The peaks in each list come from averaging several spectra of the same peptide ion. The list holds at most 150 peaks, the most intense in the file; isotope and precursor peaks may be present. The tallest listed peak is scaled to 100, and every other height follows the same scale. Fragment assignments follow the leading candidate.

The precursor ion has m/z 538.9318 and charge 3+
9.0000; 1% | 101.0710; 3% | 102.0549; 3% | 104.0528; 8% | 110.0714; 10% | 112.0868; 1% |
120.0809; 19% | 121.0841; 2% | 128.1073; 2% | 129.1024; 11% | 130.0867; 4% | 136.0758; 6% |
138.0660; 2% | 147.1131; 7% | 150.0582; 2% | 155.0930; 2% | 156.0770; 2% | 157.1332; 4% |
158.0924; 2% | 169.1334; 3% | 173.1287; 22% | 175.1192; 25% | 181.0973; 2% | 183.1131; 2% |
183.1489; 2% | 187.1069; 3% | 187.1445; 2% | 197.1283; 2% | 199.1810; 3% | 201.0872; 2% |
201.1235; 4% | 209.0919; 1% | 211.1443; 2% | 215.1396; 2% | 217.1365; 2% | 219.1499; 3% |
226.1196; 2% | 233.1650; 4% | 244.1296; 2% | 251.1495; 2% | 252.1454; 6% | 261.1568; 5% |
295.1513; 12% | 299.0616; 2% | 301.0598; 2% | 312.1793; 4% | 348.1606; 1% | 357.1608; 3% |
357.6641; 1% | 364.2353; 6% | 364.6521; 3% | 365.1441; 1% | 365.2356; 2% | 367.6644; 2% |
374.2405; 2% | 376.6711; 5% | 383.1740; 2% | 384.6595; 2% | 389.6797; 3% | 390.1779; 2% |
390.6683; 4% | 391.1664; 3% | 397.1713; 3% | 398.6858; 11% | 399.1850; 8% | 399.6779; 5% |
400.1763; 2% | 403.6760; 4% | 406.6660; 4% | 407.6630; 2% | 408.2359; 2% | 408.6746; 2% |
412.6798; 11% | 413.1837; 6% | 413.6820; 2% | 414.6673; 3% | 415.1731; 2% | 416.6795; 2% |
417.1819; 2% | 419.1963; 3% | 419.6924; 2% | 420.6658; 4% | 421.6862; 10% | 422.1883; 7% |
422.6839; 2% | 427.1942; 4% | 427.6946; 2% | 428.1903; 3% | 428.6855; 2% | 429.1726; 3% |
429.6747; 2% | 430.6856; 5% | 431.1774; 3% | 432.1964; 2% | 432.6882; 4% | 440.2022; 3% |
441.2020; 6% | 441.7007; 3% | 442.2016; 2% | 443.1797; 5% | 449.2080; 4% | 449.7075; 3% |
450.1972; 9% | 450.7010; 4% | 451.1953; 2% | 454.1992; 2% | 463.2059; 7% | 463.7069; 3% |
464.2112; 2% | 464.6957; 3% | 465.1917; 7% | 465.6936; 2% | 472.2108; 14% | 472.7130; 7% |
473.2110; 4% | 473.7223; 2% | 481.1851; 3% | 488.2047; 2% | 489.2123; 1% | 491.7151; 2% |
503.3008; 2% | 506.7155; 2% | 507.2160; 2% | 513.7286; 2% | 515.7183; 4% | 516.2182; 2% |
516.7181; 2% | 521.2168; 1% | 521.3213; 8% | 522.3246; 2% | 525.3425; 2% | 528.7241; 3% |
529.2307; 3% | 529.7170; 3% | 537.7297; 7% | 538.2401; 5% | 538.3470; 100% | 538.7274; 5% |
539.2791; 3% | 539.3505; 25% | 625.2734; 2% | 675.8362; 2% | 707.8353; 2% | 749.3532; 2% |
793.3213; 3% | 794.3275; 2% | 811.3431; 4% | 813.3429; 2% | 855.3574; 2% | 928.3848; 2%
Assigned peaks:
102.0549  imm. E
104.0528  imm. M
120.0809  imm. F
121.0841  imm. F 13C
129.1024  y1-H2O
130.0867  y1-NH3
147.1131  y1
173.1287  a2
183.1131  b2-H2O
201.1235  b2
244.1296  y2-NH3
252.1454  y4^2+
261.1568  y2
374.2405  y3
675.8362  y12-CH4SO^2+
707.8353  y12^2+
928.3848  b8
Ranking:
  TVPM[Oxidation]FNEALAELNK with a sodium ion in place of a proton (+21.982 Da) (unlocalised) | 0.85
  another sequence or form | 0.15
Protein match: Small ribosomal subunit protein uS2 (rpsB, P0A7V0)
Residues: 46-59

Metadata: Sample origin: Escherichia coli. Fragmentation was done with HCD.